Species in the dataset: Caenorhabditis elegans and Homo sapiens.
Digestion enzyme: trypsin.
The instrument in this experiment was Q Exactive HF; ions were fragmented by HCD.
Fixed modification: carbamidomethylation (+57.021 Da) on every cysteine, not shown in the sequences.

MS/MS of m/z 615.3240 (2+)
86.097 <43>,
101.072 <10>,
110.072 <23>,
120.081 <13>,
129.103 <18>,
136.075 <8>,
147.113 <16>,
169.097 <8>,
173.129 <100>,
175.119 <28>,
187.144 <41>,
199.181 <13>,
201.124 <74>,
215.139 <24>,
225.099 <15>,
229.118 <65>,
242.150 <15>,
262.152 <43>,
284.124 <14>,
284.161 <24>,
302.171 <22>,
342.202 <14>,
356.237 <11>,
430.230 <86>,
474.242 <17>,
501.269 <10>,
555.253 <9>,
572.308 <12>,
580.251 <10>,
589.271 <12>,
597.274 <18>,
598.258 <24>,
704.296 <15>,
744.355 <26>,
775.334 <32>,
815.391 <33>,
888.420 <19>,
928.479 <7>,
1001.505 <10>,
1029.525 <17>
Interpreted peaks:
- y1, 147.113
- y4, 430.230
- y5, 501.269
- y6, 572.308
- y8, 744.355
- y9, 815.391
- y10, 928.479
- y11, 1029.525
- b2, 201.124
- b3, 302.171
- y1-H2O, 129.103
- b3-H2O, 284.161
- a2, 173.129
- internal AP, 169.097
- internal TL-CO, 187.144
- internal TL, 215.139
- internal LAG, 242.150
- internal PAD, 284.124
- imm L/I, 86.097
Proposed sequence: TVTLAGDAAPADK (secure)
Mods: none | Formula: C52H88N14O20 | Calculated mass: 1228.6299 Da | Error: +2.9 ppm | Share of listed intensity explained: 59% | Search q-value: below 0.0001 | Protein: Probable elongation factor 1-gamma (eef-1G, P54412) | Location: 27-39 | Residues whose order the peaks leave open: T1-V2, G6-D7, P10-D12